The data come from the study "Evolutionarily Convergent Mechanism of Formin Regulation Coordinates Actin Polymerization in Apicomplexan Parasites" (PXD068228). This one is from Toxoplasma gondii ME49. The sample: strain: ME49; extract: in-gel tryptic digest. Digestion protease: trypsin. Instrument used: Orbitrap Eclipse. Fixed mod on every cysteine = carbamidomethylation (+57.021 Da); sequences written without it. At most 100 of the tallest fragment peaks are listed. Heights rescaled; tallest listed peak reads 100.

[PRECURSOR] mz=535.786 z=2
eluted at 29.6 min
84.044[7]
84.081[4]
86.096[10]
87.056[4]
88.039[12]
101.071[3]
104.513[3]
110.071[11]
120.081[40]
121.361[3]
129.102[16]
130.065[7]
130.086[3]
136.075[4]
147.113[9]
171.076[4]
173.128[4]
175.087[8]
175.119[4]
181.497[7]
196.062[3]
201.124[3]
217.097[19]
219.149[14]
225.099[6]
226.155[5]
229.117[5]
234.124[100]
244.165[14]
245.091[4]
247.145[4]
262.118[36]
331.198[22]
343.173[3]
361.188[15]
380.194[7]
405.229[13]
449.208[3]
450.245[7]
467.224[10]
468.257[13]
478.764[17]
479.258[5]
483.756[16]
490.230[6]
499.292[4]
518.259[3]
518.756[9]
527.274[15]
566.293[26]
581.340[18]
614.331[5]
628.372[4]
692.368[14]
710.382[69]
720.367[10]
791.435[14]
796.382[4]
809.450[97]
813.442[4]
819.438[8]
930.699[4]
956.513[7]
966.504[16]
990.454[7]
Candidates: {"NFVELHSPK": 0.99}
Modified residues: none
Formula: C49H75N13O14
Theoretical neutral mass: 1069.5556 Da
Source protein: aspartate--tRNA ligase (TGME49_202530, S8F9A0)
Protein positions: 482-490
Ions assigned: [(147.113, "y(1) +K"), (244.165, "y(2) +P"), (331.198, "y(3) +S"), (468.257, "y(4) +H"), (581.340, "y(5) +L"), (710.382, "y(6) +E"), (809.450, "y(7) +V"), (405.229, "y(7)++"), (956.513, "y(8) +F"), (478.764, "y(8)++"), (262.118, "b(2) +NF"), (361.188, "b(3) +V"), (490.230, "b(4) +E"), (129.102, "y(1)-H2O"), (130.086, "y(1)-NH3"), (226.155, "y(2)-H2O"), (450.245, "y(4)-H2O"), (692.368, "y(6)-H2O"), (791.435, "y(7)-H2O"), (245.091, "b(2)-NH3"), (343.173, "b(3)-H2O"), (87.056, "a(1)"), (234.124, "a(2)"), (527.274, "precursor-NH3++"), (201.124, "VE-CO internal"), (219.149, "FV-CO internal"), (225.099, "HS internal"), (229.117, "VE internal"), (247.145, "FV internal"), (380.194, "ELH internal"), (467.224, "ELHS internal"), (479.258, "VELH internal"), (84.044, "imm. E-H2O"), (84.081, "imm. K-NH3"), (86.096, "imm. L/I"), (110.071, "imm. H"), (120.081, "imm. F")]